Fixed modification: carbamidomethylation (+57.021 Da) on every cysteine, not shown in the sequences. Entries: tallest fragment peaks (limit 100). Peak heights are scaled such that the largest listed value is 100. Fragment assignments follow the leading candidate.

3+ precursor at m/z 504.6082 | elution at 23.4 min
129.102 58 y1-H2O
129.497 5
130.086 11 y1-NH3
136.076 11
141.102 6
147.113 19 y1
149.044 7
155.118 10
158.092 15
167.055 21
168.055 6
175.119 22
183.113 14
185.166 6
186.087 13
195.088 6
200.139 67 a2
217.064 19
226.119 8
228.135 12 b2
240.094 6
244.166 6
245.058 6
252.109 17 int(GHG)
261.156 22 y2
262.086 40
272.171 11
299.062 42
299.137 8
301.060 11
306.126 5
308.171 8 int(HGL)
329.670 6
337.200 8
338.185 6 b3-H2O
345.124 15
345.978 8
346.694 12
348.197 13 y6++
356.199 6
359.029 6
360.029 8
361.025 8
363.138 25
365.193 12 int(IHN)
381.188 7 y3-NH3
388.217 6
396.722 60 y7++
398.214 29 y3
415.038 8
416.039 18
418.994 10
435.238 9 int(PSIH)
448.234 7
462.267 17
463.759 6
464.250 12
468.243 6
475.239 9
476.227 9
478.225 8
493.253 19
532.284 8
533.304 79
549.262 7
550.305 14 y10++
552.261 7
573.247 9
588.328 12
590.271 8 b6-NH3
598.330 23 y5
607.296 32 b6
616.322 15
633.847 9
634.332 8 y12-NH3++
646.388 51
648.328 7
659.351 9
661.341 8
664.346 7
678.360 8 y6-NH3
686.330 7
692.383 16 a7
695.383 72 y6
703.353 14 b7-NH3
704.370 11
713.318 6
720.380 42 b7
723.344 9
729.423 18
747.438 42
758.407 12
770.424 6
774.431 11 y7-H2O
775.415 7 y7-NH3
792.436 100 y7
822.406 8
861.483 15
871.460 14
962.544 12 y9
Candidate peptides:
1. NLQGHGLPPSIHNK, 99%
PTMs: none | Molecular formula: C66H106N22O19 | Precursor error: +1.5 ppm

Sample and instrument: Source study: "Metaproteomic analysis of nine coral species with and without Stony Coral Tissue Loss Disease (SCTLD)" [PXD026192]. Experimental condition: organism: Dichocoenia stokesii; material: coral nubbin (tissue with skeleton). Protease: trypsin. The experiment used Orbitrap Fusion Lumos as its mass spectrometer.